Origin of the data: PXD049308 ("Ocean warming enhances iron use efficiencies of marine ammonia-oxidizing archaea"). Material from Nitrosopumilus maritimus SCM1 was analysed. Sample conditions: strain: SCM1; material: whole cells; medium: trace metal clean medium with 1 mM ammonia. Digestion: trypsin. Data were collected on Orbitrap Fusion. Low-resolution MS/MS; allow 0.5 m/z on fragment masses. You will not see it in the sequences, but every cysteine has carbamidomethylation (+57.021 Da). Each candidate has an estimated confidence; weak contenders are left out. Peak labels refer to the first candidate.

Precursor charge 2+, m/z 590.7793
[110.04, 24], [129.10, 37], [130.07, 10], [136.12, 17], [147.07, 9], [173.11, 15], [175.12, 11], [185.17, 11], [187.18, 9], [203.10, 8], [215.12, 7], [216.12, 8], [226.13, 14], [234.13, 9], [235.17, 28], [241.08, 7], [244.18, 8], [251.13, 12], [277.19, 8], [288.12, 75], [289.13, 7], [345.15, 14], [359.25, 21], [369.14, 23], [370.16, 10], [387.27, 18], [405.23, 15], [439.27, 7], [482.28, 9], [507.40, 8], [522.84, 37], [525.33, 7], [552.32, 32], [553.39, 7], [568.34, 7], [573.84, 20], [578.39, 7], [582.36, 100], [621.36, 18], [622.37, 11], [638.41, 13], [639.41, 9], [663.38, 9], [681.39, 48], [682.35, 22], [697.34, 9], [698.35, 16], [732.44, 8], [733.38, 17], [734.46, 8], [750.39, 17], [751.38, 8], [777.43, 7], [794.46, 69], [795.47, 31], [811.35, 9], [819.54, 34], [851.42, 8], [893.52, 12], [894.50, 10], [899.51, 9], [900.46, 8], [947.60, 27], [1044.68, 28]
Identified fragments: 147.07 = y1 +K; 234.13 = y2 +S; 405.23 = y4 +GN; 552.32 = y5 +F; 681.39 = y6 +E; 794.46 = y7 +I; 893.52 = y8 +V; 173.11 = b2 +DG; 288.12 = b3 +D; 947.60 = b9; 129.10 = y1-H2O; 663.38 = y6-H2O; 777.43 = y7-NH3; 369.14 = b4-H2O; 482.28 = b5-H2O; 359.25 = a4; 387.27 = b4 or y4-H2O; 553.39 = y5 13C; 682.35 = y6 13C; 795.47 = y7 13C
Putative peptide: DGDVIEFGNSK
Match probability: 0.99
PTMs: none | Monoisotopic mass: 1179.5408 Da | Precursor mass error: +2.8 ppm | Explained intensity: 43% | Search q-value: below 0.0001 | Protein match: Beta-lactamase domain protein (Nmar_0321, A9A433) | Position in protein: 92-102 | Precursor neutral mass: 1179.544 Da | Residues the ladder does not order: D1-G2, G8-N9